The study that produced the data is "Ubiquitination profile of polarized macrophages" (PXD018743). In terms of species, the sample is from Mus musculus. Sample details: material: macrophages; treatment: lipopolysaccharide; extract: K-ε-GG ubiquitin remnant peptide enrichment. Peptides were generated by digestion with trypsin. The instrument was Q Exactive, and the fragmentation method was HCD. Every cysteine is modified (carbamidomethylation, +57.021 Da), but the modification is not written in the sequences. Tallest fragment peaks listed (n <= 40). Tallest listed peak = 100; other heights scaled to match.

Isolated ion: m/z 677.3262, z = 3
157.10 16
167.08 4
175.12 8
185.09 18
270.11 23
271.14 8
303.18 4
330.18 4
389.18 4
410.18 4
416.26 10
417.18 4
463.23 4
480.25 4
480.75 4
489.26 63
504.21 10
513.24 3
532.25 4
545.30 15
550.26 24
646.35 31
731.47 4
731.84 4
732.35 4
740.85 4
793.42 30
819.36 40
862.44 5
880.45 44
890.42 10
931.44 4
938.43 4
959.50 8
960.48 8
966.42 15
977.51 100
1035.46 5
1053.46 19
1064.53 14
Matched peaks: 175.12 y1 +R, 303.18 y2 +Q, 416.26 y3 +L, 545.30 y4 +E, 646.35 y5 +T, 793.42 y6 +F, 880.45 y7 +S, 977.51 y8 +P, 489.26 y8 2+, 1064.53 y9 +S, 740.85 y13 2+, 330.18 b2 +SK[+114.0429], 550.26 b4 +GY, 819.36 b7 +PGD, 410.18 b7 2+, 966.42 b8 +F, 1053.46 b9 +S, 862.44 y7-H2O, 959.50 y8-H2O, 960.48 y8-NH3, 480.25 y8-H2O 2+, 480.75 y8-NH3 2+, 731.84 y13-H2O 2+, 732.35 y13-NH3 2+, 532.25 b4-H2O, 1035.46 b9-H2O, 938.43 a8, 157.10 int SP-CO, 167.08 int SP-H2O, 185.09 int SP, 270.11 int PGD, 417.18 int PGDF, 463.23 int K[+114.0429]GY, 504.21 int PGDFS
Assignment: SK[+114.0429]GYPGDFSPSFTELQR
Confidence: very high
PTMs: a diglycine remnant of ubiquitin on K2; Formula: C90H132N24O30; Monoisotopic mass: 2028.9541 Da; Error: +1.3 ppm; Share of listed intensity explained: 94%; Neutral mass: 2028.957 Da; Residues whose order the peaks leave open: S1-K2, G3-Y4, P5-D7